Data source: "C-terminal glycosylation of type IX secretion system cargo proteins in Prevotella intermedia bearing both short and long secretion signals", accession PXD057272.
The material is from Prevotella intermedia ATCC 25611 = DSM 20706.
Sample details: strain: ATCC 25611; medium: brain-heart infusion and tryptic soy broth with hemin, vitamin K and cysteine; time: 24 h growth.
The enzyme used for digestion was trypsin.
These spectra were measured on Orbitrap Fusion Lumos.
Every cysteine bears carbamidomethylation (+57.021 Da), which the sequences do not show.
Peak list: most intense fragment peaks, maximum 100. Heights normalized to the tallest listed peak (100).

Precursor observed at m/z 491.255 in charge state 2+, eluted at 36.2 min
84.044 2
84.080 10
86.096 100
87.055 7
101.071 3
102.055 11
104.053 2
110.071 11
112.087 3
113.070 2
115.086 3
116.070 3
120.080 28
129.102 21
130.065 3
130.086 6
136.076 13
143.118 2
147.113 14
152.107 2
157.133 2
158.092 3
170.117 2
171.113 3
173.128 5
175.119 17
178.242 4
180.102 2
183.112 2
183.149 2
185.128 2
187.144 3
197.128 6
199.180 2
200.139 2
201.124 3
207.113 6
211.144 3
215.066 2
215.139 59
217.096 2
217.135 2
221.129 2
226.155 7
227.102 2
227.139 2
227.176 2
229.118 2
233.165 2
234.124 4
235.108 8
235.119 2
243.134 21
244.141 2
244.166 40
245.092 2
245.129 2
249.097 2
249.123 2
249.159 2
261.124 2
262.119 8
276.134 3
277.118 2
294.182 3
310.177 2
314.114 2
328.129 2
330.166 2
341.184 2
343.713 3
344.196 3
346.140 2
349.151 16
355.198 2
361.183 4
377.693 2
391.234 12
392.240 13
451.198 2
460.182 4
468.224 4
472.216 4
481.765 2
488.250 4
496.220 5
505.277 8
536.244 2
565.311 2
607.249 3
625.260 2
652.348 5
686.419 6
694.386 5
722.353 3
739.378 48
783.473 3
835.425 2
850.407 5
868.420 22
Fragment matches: 147.113 -> y1 +K, 244.166 -> y2 +P, 391.234 -> y3 +F, 505.277 -> y4 +N, 652.348 -> y5 +F, 739.378 -> y6 +S, 868.420 -> y7 +E, 243.134 -> b2 +LE, 330.166 -> b3 +S, 129.102 -> y1-H2O, 130.086 -> y1-NH3, 226.155 -> y2-H2O, 227.139 -> y2-NH3, 488.250 -> y4-NH3, 722.353 -> y6-NH3, 361.183 -> y6-H2O++, 850.407 -> y7-H2O, 215.139 -> a2, 207.113 -> SF-CO internal, 217.096 -> SF-H2O internal, 217.135 -> FP-CO internal, 234.124 -> FN-CO internal, 235.108 -> SF internal, 245.129 -> FP internal, 262.119 -> FN internal, 349.151 -> SFN internal, 496.220 -> SFNF internal, 84.044 -> E-H2O immonium, 84.080 -> K-NH3 immonium, 86.096 -> L/I immonium, 87.055 -> N immonium, 102.055 -> E immonium, 120.080 -> F immonium
Proposed sequence: LESFNFPK
Assignment confidence: firm, 99%
Alternatives: none in contention
Formula: C47H68N10O13 | Share of listed intensity explained: 70% | Bond coverage: 7 of 7 | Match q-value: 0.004 | Cleavage: one end was not made by the enzyme | Residues whose order the peaks leave open: none